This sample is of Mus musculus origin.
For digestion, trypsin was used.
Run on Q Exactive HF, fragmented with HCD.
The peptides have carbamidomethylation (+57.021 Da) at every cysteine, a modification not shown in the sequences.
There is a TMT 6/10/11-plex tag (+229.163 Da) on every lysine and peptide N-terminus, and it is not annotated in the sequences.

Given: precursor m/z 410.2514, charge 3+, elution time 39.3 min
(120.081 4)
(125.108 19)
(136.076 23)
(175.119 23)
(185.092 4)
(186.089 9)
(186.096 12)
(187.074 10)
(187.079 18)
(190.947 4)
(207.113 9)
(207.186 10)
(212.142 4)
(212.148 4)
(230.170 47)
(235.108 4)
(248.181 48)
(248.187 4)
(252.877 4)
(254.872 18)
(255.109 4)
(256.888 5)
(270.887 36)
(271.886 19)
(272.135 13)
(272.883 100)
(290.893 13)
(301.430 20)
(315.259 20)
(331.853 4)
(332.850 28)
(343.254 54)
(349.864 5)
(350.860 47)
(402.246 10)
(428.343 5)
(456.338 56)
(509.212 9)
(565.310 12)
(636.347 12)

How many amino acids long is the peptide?
8 residues in total.

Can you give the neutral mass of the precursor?
The calculation (m/z − 1.00728) × 3 returns 1227.732 Da.

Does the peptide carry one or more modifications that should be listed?
No, none to report.

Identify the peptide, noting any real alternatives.
LLHAYINR, probability 99%

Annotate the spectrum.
{"175.119": "y1", "402.246": "y3", "565.310": "y4", "636.347": "y5", "343.254": "b1", "456.338": "b2", "272.135": "y2-NH3", "315.259": "a1", "428.343": "a2", "136.076": "immonium Y", "230.170": "whole tag"}

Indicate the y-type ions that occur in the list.
y1, y3, y4 and y5.

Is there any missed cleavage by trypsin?
None.

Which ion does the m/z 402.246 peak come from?
m/z 402.246 is identified as y3, representing the last 3 residues (INR), charge 1+.